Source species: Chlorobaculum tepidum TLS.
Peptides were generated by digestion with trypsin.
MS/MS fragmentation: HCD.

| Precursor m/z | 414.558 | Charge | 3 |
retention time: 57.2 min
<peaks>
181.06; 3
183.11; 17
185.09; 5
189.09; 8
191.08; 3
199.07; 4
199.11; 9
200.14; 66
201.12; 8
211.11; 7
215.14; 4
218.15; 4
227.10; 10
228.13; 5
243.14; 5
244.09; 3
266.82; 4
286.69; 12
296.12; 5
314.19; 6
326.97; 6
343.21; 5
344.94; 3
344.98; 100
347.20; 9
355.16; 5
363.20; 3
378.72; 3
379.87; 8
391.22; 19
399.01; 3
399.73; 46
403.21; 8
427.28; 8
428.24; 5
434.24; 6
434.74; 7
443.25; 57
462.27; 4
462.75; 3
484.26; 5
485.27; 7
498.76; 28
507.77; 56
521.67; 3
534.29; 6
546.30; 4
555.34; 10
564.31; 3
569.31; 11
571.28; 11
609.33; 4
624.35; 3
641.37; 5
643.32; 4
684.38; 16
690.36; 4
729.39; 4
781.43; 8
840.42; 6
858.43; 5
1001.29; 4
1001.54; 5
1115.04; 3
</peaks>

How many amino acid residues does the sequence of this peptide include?
Peptide length = 10 residues.

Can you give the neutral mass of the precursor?
It is 1240.652 Da, since (m/z − 1.00728) × 3 gives that value.

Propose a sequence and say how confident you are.
NIESPEQLRR
Conf.: 99%

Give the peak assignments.
y4(2+) 286.69 | y6(2+) 399.73 | y7(2+) 443.25 | y8(2+) 507.77 | y9(2+) 564.31 | b2 228.13 | y2-NH3 314.19 | y3-NH3 427.28 | y4-NH3 555.34 | y5-NH3 684.38 | y6-NH3 781.43 | y6-NH3(2+) 391.22 | y7-H2O(2+) 434.24 | y7-NH3(2+) 434.74 | y8-H2O(2+) 498.76 | b2-NH3 211.11 | a2 200.14 | int(SP) 185.09 | int(PE-CO) 199.11 | int(IE-CO) 215.14 | int(PE) 227.10 | int(IE) 243.14 | int(PEQ) 355.16 | int(PEQLR) 624.35

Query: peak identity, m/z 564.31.
Peak m/z 564.31 -> y9(2+): the last 9 residues (IESPEQLRR), charge 2+.

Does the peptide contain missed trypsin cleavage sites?
n = 1; after R9.

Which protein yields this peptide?
Glycosyl hydrolase, family 3 (CT0090, Q8KG78), residues 78 to 87.

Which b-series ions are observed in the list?
b2.